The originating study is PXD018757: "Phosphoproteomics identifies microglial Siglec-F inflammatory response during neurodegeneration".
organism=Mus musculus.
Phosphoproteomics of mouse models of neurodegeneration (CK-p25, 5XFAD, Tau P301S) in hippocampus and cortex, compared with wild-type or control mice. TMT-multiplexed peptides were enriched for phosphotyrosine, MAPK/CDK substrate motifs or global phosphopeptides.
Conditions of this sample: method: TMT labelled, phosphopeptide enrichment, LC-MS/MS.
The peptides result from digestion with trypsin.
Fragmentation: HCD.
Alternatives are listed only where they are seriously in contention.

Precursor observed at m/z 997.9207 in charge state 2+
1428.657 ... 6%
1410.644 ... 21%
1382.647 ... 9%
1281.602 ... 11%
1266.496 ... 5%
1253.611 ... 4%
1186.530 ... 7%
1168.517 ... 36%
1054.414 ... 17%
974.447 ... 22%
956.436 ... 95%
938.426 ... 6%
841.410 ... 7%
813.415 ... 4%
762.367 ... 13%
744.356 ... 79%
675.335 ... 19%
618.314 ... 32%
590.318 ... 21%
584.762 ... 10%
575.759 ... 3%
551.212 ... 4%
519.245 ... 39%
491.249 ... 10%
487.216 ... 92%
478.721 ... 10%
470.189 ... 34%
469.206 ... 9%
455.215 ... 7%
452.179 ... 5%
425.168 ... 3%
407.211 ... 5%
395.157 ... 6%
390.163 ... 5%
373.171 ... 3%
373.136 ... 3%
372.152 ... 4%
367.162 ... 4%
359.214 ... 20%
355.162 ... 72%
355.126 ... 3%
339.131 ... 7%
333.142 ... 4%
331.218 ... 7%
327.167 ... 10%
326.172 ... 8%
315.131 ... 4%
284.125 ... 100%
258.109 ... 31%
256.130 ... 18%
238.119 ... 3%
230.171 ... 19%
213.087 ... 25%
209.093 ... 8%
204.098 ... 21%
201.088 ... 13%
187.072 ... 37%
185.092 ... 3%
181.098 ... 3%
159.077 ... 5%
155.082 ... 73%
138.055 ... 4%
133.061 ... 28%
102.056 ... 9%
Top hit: (tmt)-EC(cam)VGS(ph)PDPDLEPGEAN
Confidence: 0.99
PTMs: a TMT 6/10/11-plex tag on the N-terminus, carbamidomethylation on C2 and phosphorylation on S5
Formula: C76[13C]4H125N19[15N]O35PS
Mass error: +4.5 ppm
Intensity explained: 85%
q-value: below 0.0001
Source protein: GRIP1-associated protein 1 (Gripap1, Q8VD04)
Protein positions: 791-806
Taxon: Mus musculus
Precursor neutral mass: 1993.827 Da
Explained peaks:
  133.061 y1 +N
  204.098 y2 +A
  333.142 y3 +E
  390.163 y4 +G
  487.216 y5 +P
  359.214 b1 +(tmt)-E
  519.245 b2 +C(cam)
  618.314 b3 +V
  675.335 b4 +G
  1054.414 b7 +S(ph)PD
  1266.496 b9 +PD
  187.072 y2-17
  315.131 y3-18
  372.152 y4-18
  373.136 y4-17
  469.206 y5-18
  470.189 y5-17
  744.356 b5-98
  841.410 b6-98
  956.436 b7-98
  1168.517 b9-98
  1281.602 b10-98
  1410.644 b11-98
  331.218 a1
  491.249 a2
  590.318 a3
  155.082 internal PG
  185.092 internal PD-28
  201.088 internal EA
  213.087 internal PD
  258.109 internal GEA
  284.125 internal EPG
  326.172 internal PDL
  355.162 internal PGEA
  425.168 internal PDPD
  455.215 internal PDLE
  102.056 Imm-E
  230.171 intact tag